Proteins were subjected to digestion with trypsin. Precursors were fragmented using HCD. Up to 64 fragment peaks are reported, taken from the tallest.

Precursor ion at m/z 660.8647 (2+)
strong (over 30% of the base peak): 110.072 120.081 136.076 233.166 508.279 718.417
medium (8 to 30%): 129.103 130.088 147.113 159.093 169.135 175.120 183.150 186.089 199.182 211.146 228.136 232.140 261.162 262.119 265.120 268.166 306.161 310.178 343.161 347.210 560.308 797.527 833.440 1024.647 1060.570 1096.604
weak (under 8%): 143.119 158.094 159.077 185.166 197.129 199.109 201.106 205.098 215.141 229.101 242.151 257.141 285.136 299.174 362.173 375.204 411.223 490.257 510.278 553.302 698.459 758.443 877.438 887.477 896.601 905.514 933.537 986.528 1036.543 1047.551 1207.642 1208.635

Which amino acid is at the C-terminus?
K (lysine).

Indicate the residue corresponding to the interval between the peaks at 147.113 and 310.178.
The difference is 163.065, which corresponds to tyrosine (Y), residue mass 163.063.

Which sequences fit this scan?
IFGGLDPIPTYK
Confidence in the match: secure
Not ruled out: -

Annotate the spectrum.
imm. F 120.08 | y_1-H2O 129.10 | y_1-NH3 130.09 | imm. Y 136.08 | y_1 147.11 | int. PI-CO 183.15 | int. PT 199.11 | int. FG 205.10 | int. PI 211.15 | int. GGL 228.14 | a_2 233.17 | b_2 261.16 | int. FGG 262.12 | int. TY 265.12 | y_2 310.18 | int. GGLD 343.16 | a_4 347.21 | int. PTY 362.17 | b_4 375.20 | y_3 411.22 | y_4 508.28 | y_6 718.42 | y_7 833.44 | y_9-NH3 986.53 | y_10 1060.57 | y_11 1207.64